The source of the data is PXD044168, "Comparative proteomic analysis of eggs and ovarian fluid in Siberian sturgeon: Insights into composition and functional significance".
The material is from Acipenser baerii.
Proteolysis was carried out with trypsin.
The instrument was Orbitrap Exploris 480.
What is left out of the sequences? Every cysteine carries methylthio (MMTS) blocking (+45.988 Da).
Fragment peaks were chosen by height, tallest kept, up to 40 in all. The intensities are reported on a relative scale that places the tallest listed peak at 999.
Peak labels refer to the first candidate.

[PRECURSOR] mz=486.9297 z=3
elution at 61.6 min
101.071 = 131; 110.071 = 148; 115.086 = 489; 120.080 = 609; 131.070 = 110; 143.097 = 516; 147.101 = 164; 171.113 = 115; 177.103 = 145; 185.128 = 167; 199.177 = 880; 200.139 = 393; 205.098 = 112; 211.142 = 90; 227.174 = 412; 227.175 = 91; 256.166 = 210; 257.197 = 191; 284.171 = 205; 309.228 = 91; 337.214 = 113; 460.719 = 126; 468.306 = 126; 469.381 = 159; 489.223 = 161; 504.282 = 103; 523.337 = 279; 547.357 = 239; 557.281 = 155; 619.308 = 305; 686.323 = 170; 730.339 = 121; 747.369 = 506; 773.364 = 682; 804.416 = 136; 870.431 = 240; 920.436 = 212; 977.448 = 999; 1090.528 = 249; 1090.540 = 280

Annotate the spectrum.
284.171 = y2 +HK | 557.281 = y4 +SW | 686.323 = y5 +E | 773.364 = y6 +S | 920.436 = y7 +F | 460.719 = y7++ | 977.448 = y8 +G | 489.223 = y8++ | 1090.528 = y9 +L | 256.166 = b3 +AAL | 115.086 = a2 | 171.113 = int. LG | 177.103 = int. GF-CO | 185.128 = int. AL | 205.098 = int. GF | 227.175 = int. LL | 110.071 = imm(H) | 120.080 = imm(F)

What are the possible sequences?
AALLLGFSESWHK (prob. 98%)

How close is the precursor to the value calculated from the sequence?
The calculated m/z is 486.9295, so the error is +0.4 ppm.

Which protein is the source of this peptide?
Vitellogenin (EOD39_12989, A0A662YPP2, Acipenser ruthenus), residues 1282 to 1294.